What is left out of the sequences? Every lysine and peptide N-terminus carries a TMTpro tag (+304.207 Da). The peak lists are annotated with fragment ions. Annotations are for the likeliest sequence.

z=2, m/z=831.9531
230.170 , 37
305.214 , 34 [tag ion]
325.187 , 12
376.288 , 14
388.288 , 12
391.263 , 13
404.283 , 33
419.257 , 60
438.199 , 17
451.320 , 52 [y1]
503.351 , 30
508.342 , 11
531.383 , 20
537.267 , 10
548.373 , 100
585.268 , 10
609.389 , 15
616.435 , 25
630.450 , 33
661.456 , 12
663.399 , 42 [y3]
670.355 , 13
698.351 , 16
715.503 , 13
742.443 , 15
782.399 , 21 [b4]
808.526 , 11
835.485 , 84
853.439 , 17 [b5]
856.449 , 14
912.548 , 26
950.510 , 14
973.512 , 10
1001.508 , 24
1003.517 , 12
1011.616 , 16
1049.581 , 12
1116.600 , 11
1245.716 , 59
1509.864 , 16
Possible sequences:
* TNFDAFPDK 90%
Formula: C64[13C]14H117N13[15N]4O22
Precursor error: +0.4 ppm
Matched intensity: 17%
Cleavages seen: 4 of 8
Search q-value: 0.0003
Measured neutral mass: 1661.892 Da
Residues whose order the peaks leave open: T1-D4, P7-D8

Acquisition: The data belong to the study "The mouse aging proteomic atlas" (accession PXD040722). This sample is of Mus musculus origin. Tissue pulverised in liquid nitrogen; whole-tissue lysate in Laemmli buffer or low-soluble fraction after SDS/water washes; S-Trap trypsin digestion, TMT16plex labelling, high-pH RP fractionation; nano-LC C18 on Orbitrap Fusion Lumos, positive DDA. Recorded for this sample: strain: C57BL/6J; genotype: wild type; mixed in run: ages 6, 15, 24 and 30 months. The protease here was trypsin. Run on Orbitrap Fusion Lumos.